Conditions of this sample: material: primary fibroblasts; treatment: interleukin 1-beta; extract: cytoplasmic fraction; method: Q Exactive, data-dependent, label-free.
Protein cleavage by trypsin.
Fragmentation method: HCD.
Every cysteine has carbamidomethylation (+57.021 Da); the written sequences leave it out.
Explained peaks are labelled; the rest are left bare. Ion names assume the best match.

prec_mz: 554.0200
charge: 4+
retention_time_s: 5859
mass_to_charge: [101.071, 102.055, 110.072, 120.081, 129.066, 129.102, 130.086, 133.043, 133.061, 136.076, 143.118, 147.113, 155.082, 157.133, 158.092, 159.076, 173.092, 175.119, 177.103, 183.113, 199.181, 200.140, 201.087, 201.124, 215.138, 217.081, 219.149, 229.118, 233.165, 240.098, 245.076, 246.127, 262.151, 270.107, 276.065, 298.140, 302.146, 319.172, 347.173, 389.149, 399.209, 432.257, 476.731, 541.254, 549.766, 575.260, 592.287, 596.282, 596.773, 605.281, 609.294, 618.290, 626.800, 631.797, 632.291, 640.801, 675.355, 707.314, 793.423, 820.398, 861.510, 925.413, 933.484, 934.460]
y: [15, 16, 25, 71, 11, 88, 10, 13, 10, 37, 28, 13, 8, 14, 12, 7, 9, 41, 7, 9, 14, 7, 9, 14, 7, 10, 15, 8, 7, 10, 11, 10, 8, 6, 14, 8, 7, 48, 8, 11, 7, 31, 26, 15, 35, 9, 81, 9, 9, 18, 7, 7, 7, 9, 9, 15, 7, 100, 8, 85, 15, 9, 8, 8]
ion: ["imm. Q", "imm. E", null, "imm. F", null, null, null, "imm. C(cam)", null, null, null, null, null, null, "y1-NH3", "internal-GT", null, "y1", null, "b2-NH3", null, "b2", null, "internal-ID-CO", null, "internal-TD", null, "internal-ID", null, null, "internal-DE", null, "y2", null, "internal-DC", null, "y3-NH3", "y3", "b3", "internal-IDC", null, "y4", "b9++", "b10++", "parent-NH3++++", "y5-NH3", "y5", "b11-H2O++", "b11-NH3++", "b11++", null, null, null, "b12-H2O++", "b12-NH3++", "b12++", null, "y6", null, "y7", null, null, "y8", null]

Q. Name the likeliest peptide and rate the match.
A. KAM[Oxidation]KGFGTDEQAIIDCLGSR
How sure: 90%
Also possible: none found

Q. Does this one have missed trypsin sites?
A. 2 found, after K1 and K4.

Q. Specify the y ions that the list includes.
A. y1, y2, y3, y4, y5, y6, y7 and y8.

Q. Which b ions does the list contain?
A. b2, b3, b9, b10, b11 and b12.